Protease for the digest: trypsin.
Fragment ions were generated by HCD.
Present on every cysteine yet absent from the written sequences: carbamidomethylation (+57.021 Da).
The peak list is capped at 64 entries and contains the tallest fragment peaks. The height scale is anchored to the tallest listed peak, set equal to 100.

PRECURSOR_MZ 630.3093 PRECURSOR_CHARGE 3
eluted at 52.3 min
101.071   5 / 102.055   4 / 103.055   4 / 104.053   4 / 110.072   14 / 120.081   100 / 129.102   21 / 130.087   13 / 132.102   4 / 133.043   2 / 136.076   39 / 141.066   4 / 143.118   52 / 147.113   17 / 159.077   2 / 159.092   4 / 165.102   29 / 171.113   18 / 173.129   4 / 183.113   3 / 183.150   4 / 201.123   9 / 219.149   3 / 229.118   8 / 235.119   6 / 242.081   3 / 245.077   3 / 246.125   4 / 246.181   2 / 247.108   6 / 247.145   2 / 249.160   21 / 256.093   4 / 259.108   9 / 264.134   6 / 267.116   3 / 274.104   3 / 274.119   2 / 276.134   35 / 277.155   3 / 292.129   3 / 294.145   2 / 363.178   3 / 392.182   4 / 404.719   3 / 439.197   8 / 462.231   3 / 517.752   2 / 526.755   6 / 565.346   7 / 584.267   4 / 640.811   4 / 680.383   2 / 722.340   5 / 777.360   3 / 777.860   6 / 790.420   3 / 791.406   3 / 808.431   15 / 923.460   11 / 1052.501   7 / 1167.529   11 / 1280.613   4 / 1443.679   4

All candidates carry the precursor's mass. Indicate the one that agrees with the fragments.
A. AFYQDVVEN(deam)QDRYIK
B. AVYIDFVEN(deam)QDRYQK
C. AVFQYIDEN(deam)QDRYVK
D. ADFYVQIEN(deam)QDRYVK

C, that is, AVFQYIDEN(deam)QDRYVK. The matched b and y ions number 1 for A, 4 for B, 16 for C and 10 for D.

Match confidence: 99%
Peak identities: imm Q = 101.071, imm E = 102.055, imm F = 120.081, y1-H2O = 129.102, y1-NH3 = 130.087, imm Y = 136.076, a2 = 143.118, y1 = 147.113, b2 = 171.113, internal ID-CO = 201.123, internal VF-CO = 219.149, internal ID = 229.118, internal DE = 245.077, y2 = 246.181, internal VF = 247.145, internal YI-CO = 249.160, internal QY-CO = 264.134, internal FQ = 276.134, internal YI = 277.155, internal QY = 292.129, internal YID = 392.182, y6^2 = 404.719, internal FQY = 439.197, y7^2 = 462.231, y8-H2O^2 = 517.752, y8^2 = 526.755, y4 = 565.346, y9^2 = 584.267, y10^2 = 640.811, y11^2 = 722.340, y12-H2O^2 = 777.360, y12-NH3^2 = 777.860, y6-H2O = 790.420, y6-NH3 = 791.406, y6 = 808.431, y7 = 923.460, y8 = 1052.501, y9 = 1167.529, y10 = 1280.613, y11 = 1443.679